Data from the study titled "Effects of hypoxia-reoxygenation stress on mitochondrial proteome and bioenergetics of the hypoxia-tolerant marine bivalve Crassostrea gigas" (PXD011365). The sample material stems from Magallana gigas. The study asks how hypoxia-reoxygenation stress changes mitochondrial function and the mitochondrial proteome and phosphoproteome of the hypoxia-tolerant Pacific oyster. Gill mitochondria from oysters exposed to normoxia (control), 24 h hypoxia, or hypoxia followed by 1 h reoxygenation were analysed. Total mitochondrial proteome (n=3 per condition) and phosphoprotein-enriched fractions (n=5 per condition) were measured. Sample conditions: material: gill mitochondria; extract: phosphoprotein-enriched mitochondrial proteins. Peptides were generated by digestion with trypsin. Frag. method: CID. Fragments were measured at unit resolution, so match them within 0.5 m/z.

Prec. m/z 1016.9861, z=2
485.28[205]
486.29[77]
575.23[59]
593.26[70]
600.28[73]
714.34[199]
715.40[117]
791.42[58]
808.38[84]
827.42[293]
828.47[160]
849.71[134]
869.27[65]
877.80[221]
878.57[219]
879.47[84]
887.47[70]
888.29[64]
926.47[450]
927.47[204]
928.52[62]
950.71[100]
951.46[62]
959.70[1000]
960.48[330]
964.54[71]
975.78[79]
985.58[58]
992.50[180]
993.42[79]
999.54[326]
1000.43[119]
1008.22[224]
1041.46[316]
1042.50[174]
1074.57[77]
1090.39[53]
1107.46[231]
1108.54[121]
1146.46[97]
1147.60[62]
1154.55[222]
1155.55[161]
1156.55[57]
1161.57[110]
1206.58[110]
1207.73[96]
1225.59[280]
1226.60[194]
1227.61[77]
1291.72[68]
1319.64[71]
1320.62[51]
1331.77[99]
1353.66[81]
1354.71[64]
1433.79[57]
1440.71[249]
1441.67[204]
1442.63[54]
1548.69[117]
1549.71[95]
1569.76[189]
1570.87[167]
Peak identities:
  485.28 y3+ +YFR
  600.28 y4+ +D
  714.34 y5+ +N
  827.42 y6+ +L
  926.47 y7+ +V
  1041.46 y8+ +D
  1154.55 y9+ +L
  1225.59 y10+ +A
  1353.66 y11+ +Q
  1440.71 y12+ +S
  1569.76 y13+ +E
  849.71 y14++ +K
  959.70 y16++ +YG
  593.26 b5+
  808.38 b7+ +SQ
  992.50 b9+ +AL
  1107.46 b10+ +D
  1206.58 b11+ +V
  1319.64 b12+ +L
  1433.79 b13+ +N
  1548.69 b14+ +D
  575.23 b5-H2O+
  791.42 b7-NH3+
  1090.39 b10-NH3+
  964.54 a9+
  1291.72 a12+
  1008.22 precursor-H2O++
  486.29 y3+ iso1
  715.40 y5+ iso1
  828.47 y6+ iso1
  927.47 y7+ iso1
  993.42 b9+ iso1
  1042.50 y8+ iso1
  1108.54 b10+ iso1
  1155.55 y9+ iso1
  1207.73 b11+ iso1
  1226.60 y10+ iso1
  1320.62 b12+ iso1
  1354.71 y11+ iso1
  1441.67 y12+ iso1
  1549.71 b14+ iso1
  1570.87 y13+ iso1
Peptide: DYGKESQALDVLNDYFR
Match probability: 0.99
Mods: none
Chemical formula: C90H133N23O31
Theoretical neutral mass: 2031.9538 Da
Precursor error: +1.9 ppm
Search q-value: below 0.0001
Observed mass: 2031.958 Da